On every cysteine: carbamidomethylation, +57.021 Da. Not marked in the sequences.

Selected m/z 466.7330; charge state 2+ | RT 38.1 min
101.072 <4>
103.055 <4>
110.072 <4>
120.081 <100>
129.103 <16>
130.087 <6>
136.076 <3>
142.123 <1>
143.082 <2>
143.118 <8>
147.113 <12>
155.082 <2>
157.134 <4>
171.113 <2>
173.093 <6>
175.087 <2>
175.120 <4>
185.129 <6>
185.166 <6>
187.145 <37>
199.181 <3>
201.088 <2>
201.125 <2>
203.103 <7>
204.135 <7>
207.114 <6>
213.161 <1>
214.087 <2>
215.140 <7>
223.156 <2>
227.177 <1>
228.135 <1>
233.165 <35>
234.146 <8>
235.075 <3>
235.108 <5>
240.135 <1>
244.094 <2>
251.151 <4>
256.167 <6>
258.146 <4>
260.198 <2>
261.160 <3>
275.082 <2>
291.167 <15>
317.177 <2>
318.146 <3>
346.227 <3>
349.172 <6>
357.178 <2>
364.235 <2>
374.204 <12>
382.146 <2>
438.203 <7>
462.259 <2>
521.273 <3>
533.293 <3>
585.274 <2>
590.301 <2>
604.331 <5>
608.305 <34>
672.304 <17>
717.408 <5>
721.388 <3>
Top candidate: FISFM(ox)SGK (99%)
Formula: C43H65N9O12S
Mass error: +4.4 ppm
Cleavages seen: 6 of 7
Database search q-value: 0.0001
Protein match: Multiple sugar transport system substrate-binding protein (HMPREF9195_01391, A0AA87NRL8)
Protein positions: 338-345
Stretches of unproven order: F1-I2
Annotation: F immonium 120.08; y1-H2O 129.10; y1-NH3 130.09; y1 147.11; int. IS 201.13; y2 204.14; int. SF-CO 207.11; a2 233.17; int. M(ox)S 235.08; int. SF 235.11; b2 261.16; y3 291.17; y4-CH4SO 374.20; int. SFM(ox) 382.15; y4 438.20; y5-CH4SO 521.27; y5 585.27; y6-CH4SO 608.31; y6 672.30; y7-CH4SO 721.39
Probably co-isolated: TIIAAIDSK [z=2] - b2 215.14; y2 234.15; y3 349.17; y4 462.26; y5 533.29; y6 604.33

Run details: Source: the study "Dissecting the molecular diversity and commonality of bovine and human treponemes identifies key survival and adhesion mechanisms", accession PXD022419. Sample details: material: cell pellet. The proteins underwent trypsin digestion. Instrument = Q Exactive.